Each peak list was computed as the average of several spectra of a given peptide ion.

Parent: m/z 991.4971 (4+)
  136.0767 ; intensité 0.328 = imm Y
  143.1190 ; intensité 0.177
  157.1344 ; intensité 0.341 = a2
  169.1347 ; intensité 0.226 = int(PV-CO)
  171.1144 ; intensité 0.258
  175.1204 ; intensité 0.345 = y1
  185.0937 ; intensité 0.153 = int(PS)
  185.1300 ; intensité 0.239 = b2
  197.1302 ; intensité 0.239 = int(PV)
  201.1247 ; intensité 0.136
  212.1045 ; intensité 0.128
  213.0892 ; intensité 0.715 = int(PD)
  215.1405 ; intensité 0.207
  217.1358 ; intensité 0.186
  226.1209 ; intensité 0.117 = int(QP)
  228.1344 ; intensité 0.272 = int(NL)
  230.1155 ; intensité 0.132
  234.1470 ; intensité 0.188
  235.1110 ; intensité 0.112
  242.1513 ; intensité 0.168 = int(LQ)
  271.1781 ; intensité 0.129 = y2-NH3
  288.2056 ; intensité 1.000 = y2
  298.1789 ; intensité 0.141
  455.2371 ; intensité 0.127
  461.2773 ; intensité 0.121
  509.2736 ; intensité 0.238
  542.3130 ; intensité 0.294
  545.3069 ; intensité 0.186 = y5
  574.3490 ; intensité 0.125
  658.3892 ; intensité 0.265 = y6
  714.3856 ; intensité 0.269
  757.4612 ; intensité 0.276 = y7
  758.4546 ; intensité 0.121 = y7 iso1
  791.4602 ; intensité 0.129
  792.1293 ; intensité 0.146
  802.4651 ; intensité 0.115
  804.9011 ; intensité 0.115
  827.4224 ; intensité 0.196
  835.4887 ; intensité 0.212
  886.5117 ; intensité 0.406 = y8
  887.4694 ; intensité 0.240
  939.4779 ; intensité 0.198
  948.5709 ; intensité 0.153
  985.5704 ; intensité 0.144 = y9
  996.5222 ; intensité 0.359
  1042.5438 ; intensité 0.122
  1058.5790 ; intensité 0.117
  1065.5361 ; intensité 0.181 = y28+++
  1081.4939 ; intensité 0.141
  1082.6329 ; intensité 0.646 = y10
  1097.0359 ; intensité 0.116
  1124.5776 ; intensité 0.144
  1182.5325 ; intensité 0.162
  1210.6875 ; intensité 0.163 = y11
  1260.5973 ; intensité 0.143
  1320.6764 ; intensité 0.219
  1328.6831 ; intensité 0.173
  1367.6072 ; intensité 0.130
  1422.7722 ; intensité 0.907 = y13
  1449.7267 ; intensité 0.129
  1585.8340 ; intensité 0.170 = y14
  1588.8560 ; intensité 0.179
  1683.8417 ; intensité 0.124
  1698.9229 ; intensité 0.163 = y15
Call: IAPDLQMPFEPSHEN[Deamidated]MANLKLYPDQPVEVLAADLR (tentative); alternatively IAPDLQMPFEPSHENMAN[Deamidated]LKLYPDQPVEVLAADLR (tentative)
Too few site-determining ions to place the modification firmly.
Protein match: Pyrimidine/purine nucleotide 5'-monophosphate nucleosidase (ppnN, P0ADR8)
Protein's organism: Escherichia coli

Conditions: Sample origin: Escherichia coli. These are HCD spectra.